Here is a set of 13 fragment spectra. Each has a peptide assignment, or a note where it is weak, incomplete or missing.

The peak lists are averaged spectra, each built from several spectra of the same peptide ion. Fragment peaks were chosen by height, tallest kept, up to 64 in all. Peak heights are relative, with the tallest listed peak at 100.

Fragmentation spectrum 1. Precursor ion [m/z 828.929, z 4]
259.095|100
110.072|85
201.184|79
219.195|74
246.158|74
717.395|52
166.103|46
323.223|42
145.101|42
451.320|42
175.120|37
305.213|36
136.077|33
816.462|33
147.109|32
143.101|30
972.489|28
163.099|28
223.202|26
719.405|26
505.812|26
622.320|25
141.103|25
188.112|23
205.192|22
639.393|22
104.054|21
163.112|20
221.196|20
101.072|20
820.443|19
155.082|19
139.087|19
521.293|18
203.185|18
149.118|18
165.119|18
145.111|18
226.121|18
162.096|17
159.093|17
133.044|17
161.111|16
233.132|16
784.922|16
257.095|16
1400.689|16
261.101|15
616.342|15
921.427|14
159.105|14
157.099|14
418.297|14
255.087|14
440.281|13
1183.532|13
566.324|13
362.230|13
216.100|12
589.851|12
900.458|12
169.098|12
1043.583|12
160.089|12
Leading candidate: [iTRAQ8plex]-TDGK[iTRAQ8plex]PAVC[Carbamidomethyl]MAC[Carbamidomethyl]SGPGATNLVTAIADAR
Certainty: near certain
Explained peaks: 175.120 y1, 246.158 y2, 616.342 y6, 717.395 y7, 816.462 y8, 1043.583 y10, 521.293 b2, 505.812 b4++, 589.851 b6++, 639.393 b7++, 719.405 b8++, 784.922 b9++, 820.443 b10++, 900.458 b11++, 972.489 b13++, 226.121 PGA internal, 104.054 imm. M, 133.044 imm. C(cam), 305.213 whole tag

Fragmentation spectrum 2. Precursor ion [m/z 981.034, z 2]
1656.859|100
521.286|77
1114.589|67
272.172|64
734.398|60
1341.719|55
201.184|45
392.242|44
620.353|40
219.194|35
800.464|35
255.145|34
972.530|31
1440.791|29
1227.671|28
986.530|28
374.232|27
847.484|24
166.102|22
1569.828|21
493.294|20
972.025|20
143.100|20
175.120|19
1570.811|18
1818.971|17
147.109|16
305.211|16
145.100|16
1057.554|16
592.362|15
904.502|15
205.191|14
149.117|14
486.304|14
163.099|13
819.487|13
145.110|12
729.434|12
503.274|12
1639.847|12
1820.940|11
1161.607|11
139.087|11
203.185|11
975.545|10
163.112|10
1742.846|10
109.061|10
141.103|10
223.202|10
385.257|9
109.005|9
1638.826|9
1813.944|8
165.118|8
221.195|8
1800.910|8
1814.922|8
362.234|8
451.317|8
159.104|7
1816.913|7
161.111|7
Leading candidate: [iTRAQ8plex]-SEVNLGAGEAGSVTIPR
Certainty: near certain
Explained peaks: 175.120 y1, 272.172 y2, 385.257 y3, 486.304 y4, 729.434 y7, 800.464 y8, 986.530 y10, 1057.554 y11, 1114.589 y12, 1227.671 y13, 1341.719 y14, 1440.791 y15, 1569.828 y16, 392.242 b1, 521.286 b2, 620.353 b3, 734.398 b4, 847.484 b5, 904.502 b6, 975.545 b7, 1161.607 b9, 255.145 y2-NH3, 503.274 b2-H2O, 493.294 a2, 592.362 a3, 819.487 a5, 972.025 prec-H2O++, 972.530 prec-NH3++, 305.211 whole tag, 1570.811 y16 13C

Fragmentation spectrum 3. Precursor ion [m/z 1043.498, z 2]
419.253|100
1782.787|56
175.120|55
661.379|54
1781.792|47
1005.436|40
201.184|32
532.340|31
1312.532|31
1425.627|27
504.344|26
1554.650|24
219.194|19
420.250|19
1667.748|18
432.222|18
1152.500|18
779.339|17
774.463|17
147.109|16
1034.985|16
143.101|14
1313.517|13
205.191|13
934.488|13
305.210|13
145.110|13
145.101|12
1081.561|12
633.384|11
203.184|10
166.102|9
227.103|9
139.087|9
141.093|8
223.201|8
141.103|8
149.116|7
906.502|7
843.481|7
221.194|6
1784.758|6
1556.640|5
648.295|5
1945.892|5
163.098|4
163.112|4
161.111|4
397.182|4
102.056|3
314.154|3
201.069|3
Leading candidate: [iTRAQ8plex]-NLELC[Carbamidomethyl]FPEMSEQER
Certainty: near certain
Explained peaks: 175.120 y1, 432.222 y3, 648.295 y5, 779.339 y6, 1005.436 y8, 1152.500 y9, 1312.532 y10, 1425.627 y11, 1554.650 y12, 1667.748 y13, 419.253 b1, 532.340 b2, 661.379 b3, 774.463 b4, 934.488 b5, 1081.561 b6, 1782.787 b12, 504.344 a2, 633.384 a3, 906.502 a5, 1034.985 prec-NH3++, 227.103 PE internal, 102.056 imm. E, 305.210 whole tag, 420.250 b1 13C, 1313.517 y10 13C

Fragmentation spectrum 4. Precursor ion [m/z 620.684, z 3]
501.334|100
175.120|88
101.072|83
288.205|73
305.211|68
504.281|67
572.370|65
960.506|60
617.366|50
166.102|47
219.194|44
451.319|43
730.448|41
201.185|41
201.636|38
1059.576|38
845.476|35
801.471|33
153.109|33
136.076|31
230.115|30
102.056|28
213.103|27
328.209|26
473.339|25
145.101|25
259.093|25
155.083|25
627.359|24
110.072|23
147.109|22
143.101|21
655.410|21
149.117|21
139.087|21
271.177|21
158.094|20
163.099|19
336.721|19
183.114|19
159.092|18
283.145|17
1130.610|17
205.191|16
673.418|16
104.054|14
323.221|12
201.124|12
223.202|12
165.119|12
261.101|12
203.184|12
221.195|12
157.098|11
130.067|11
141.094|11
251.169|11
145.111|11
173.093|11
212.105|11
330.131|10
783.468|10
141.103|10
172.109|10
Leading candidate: [iTRAQ8plex]-PVATQVDDLLSEIR
Certainty: near certain
Explained peaks: 175.120 y1, 288.205 y2, 504.281 y4, 617.366 y5, 730.448 y6, 845.476 y7, 960.506 y8, 1059.576 y9, 501.334 b2, 572.370 b3, 673.418 b4, 801.471 b5, 1130.610 b8, 158.094 y1-NH3, 271.177 y2-NH3, 655.410 b4-H2O, 783.468 b5-H2O, 473.339 a2, 145.101 AT-CO internal, 155.083 AT-H2O internal, 173.093 AT internal, 183.114 LS-H2O internal, 201.124 LS internal, 212.105 TQ-H2O internal, 230.115 TQ internal, 330.131 VDD internal, 101.072 imm. Q, 102.056 imm. E, 305.211 whole tag

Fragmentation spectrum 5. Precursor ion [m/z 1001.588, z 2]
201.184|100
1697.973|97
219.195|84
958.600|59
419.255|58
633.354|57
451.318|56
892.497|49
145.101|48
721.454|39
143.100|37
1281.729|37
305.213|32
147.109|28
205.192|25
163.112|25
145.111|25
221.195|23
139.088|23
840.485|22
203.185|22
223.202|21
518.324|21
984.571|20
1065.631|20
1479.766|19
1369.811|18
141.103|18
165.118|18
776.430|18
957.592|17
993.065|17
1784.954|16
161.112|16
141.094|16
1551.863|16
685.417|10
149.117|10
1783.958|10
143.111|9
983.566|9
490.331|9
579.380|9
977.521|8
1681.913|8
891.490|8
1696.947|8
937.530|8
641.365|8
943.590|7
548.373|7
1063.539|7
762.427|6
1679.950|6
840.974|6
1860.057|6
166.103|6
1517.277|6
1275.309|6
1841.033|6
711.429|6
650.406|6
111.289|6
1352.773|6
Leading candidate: [iTRAQ8plex]-NVDK[iTRAQ8plex]TDAAQK[iTRAQ8plex]
Certainty: near certain
Explained peaks: 451.318 y1, 579.380 y2, 650.406 y3, 721.454 y4, 937.530 y6, 1369.811 y7, 685.417 y7++, 419.255 b1, 518.324 b2, 633.354 b3, 1065.631 b4, 1281.729 b6, 641.365 b6++, 1352.773 b7, 1551.863 b9, 776.430 b9++, 490.331 a2, 993.065 prec-NH3++, 305.213 whole tag

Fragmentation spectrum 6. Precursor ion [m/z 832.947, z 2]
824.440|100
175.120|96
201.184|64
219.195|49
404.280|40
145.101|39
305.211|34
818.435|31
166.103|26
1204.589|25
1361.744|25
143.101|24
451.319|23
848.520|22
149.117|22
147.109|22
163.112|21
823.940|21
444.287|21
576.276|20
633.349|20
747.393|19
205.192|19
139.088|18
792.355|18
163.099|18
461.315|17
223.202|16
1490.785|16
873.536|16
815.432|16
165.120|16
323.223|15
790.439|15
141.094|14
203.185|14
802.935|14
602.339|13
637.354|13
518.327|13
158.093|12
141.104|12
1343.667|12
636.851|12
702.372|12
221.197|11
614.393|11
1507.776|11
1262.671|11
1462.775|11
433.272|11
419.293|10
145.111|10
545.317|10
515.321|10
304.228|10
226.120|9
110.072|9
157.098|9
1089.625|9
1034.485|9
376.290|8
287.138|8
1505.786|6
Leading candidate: [iTRAQ8plex]-RAVIESENSAER
Certainty: near certain
Explained peaks: 175.120 y1, 576.276 y5, 792.355 y7, 1034.485 y9, 1204.589 y11, 461.315 b1, 1089.625 b7, 545.317 b7++, 602.339 b8++, 1361.744 b10, 1490.785 b11, 158.093 y1-NH3, 287.138 y2-NH3, 515.321 b2-NH3, 614.393 b3-NH3, 636.851 b9-H2O++, 1462.775 a11, 823.940 prec-H2O++, 824.440 prec-NH3++, 305.211 whole tag, 637.354 b9-H2O++ 13C

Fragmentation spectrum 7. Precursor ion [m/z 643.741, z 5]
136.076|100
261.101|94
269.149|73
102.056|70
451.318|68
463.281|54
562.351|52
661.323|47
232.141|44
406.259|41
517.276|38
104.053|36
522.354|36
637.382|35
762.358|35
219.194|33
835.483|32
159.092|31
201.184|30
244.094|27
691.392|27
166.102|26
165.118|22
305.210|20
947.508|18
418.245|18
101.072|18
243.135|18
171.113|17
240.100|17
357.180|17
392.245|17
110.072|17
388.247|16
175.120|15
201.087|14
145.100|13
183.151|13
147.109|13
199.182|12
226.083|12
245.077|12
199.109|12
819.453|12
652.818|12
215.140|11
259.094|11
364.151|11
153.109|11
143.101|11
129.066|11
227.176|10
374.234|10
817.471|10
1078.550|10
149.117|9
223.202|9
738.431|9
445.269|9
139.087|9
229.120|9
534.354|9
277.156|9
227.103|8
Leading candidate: [iTRAQ8plex]-SAVEQQMNELLAEYLLENPTDAK[iTRAQ8plex]
Certainty: near certain
Explained peaks: 451.318 y1, 522.354 y2, 637.382 y3, 738.431 y4, 835.483 y5, 418.245 y5++, 392.245 b1, 463.281 b2, 562.351 b3, 691.392 b4, 819.453 b5, 947.508 b6, 1078.550 b7, 817.471 y5-H2O, 445.269 b2-H2O, 534.354 a3, 357.180 VEQ internal, 364.151 AEY internal, 101.072 imm. Q, 102.056 imm. E, 104.053 imm. M, 136.076 imm. Y, 305.210 whole tag

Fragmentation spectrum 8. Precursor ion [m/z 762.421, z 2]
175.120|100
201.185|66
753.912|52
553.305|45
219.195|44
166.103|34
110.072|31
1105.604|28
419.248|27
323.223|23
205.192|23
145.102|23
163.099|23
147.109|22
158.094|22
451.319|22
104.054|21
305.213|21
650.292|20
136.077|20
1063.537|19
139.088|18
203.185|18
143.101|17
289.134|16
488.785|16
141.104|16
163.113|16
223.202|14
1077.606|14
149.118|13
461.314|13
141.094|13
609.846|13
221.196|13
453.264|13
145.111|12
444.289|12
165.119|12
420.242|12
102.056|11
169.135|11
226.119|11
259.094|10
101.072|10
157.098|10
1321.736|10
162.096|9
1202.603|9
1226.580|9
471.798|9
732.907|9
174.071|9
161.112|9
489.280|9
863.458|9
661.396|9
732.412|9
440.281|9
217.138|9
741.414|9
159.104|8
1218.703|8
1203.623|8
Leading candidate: [iTRAQ8plex]-RAEMLAELMR
Certainty: near certain
Explained peaks: 175.120 y1, 419.248 y3, 732.412 y6, 863.458 y7, 1063.537 y9, 461.314 b1, 661.396 b3, 453.264 b5++, 488.785 b6++, 1105.604 b7, 553.305 b7++, 1218.703 b8, 609.846 b8++, 158.094 y1-NH3, 289.134 y2-NH3, 1077.606 a7, 753.912 prec-NH3++, 102.056 imm. E, 104.054 imm. M, 305.213 whole tag, 489.280 b6++ 13C

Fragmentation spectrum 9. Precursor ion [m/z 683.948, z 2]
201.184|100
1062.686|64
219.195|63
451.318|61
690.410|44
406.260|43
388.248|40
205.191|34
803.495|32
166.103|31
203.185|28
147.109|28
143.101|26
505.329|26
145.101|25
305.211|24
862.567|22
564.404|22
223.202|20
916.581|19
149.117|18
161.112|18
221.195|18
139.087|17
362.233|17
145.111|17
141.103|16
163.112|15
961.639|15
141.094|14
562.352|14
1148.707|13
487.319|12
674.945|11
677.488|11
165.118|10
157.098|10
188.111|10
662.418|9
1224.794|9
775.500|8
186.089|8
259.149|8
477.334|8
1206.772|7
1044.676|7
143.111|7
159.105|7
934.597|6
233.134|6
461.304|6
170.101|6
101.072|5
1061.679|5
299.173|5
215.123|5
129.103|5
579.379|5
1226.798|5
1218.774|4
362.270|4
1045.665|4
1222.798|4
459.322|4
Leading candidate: [iTRAQ8plex]-TVGQLLK[iTRAQ8plex]
Certainty: toss-up
Runners-up: [iTRAQ8plex]-TVGQLIK[iTRAQ8plex] (toss-up)
The sequence fits with Ile and with Leu.
Explained peaks, assuming the first: 451.318 y1, 564.404 y2, 677.488 y3, 862.567 y5, 961.639 y6, 406.260 b1, 505.329 b2, 562.352 b3, 690.410 b4, 803.495 b5, 916.581 b6, 487.319 b2-H2O, 477.334 a2, 662.418 a4, 775.500 a5, 674.945 prec-H2O++, 299.173 GQL internal, 101.072 imm. Q, 305.211 whole tag

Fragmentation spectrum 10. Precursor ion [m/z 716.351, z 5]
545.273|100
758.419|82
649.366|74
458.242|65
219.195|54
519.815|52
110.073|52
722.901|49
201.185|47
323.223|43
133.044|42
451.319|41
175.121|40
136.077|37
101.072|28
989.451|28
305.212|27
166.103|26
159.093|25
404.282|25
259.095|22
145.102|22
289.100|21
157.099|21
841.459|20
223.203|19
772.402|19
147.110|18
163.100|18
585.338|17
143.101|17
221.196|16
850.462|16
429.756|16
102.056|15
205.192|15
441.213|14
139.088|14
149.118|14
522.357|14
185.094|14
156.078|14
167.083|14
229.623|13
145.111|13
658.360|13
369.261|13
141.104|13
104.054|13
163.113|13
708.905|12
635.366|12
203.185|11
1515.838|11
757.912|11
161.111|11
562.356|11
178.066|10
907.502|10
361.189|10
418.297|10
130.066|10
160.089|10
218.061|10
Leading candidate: [iTRAQ8plex]-K[iTRAQ8plex]WDMQFAPSIC[Carbamidomethyl]QQC[Carbamidomethyl]SIGC[Carbamidomethyl]NISPGER
Certainty: near certain
Explained peaks: 175.121 y1, 361.189 y3, 458.242 y4, 229.623 y4++, 545.273 y5, 658.360 y6, 772.402 y7, 989.451 y9, 369.261 b1++, 519.815 b3++, 585.338 b4++, 649.366 b5++, 722.901 b6++, 1515.838 b7, 758.419 b7++, 850.462 b9++, 441.213 y4-NH3, 841.459 b9-H2O++, 157.099 PS-CO internal, 167.083 PS-H2O internal, 185.094 PS internal, 218.061 GC[Carbamidomethyl] internal, 289.100 C[Carbamidomethyl]Q internal, 101.072 imm. Q, 102.056 imm. E, 104.054 imm. M, 133.044 imm. C(cam), 159.093 imm. W, 305.212 whole tag

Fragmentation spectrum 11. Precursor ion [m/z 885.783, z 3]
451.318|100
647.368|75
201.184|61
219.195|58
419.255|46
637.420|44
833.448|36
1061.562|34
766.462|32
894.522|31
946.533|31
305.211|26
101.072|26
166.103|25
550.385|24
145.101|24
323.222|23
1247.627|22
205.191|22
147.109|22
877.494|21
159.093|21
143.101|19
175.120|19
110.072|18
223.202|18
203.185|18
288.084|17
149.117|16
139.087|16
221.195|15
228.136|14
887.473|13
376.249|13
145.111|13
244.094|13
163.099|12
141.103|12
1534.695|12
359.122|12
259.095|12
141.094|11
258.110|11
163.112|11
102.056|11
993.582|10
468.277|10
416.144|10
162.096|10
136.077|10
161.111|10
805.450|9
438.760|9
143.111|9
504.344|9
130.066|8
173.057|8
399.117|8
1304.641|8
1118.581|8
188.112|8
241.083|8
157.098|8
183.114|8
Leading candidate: [iTRAQ8plex]-NIDWLDGEGN[Deamidated]DQVQESVK[iTRAQ8plex]
Certainty: near certain
Explained peaks: 451.318 y1, 550.385 y2, 637.420 y3, 766.462 y4, 894.522 y5, 993.582 y6, 419.255 b1, 647.368 b3, 833.448 b4, 946.533 b5, 1061.562 b6, 1118.581 b7, 1247.627 b8, 1304.641 b9, 1534.695 b11, 877.494 y5-NH3, 438.760 y5-H2O++, 504.344 a2, 805.450 a4, 173.057 DG internal, 228.136 QV internal, 244.094 DQ internal, 258.110 QE internal, 288.084 GN[Deamidated]D internal, 359.122 N[Deamidated]DQ internal, 416.144 GN[Deamidated]DQ internal, 101.072 imm. Q, 102.056 imm. E, 159.093 imm. W, 305.211 whole tag

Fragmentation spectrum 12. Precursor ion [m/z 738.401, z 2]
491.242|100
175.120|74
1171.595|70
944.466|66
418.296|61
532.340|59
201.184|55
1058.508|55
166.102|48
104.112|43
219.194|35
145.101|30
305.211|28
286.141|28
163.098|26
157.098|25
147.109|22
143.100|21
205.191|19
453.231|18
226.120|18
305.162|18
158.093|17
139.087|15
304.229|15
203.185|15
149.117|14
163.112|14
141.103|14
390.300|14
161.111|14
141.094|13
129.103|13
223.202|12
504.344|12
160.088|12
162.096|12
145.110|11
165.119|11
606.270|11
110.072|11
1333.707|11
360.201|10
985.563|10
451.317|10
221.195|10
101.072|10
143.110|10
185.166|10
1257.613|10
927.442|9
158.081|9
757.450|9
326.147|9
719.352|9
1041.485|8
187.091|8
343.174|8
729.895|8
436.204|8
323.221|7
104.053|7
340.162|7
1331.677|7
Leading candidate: [iTRAQ8plex]-LNPQIDMGQR
Certainty: near certain
Explained peaks: 175.120 y1, 360.201 y3, 491.242 y4, 606.270 y5, 719.352 y6, 944.466 y8, 1058.508 y9, 418.296 b1, 532.340 b2, 757.450 b4, 985.563 b6, 158.093 y1-NH3, 343.174 y3-NH3, 927.442 y8-NH3, 1041.485 y9-NH3, 390.300 a1, 504.344 a2, 729.895 prec-NH3++, 226.120 PQ internal, 340.162 NPQ internal, 101.072 imm. Q, 104.053 imm. M, 305.211 whole tag

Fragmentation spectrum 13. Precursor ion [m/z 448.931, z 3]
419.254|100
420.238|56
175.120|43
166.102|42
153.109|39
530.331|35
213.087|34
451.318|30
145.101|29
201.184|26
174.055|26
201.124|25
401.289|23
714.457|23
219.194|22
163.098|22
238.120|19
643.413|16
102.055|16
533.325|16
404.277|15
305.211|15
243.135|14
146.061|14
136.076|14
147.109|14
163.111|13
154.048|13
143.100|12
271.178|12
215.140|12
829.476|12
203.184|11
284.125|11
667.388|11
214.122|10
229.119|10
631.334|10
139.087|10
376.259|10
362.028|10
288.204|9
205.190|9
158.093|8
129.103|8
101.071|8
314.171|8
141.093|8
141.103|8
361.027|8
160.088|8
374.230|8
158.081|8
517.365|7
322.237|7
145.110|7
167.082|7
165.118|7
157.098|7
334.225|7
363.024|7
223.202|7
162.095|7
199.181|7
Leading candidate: [iTRAQ8plex]-NPDALELIR
Certainty: near certain
Explained peaks: 175.120 y1, 288.204 y2, 401.289 y3, 530.331 y4, 643.413 y5, 714.457 y6, 829.476 y7, 419.254 b1, 631.334 b3, 158.093 y1-NH3, 271.178 y2-NH3, 284.125 PDA internal, 314.171 ALE internal, 102.055 imm. E, 305.211 whole tag

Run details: Organism of origin: Escherichia coli. Fragmentation mode: HCD.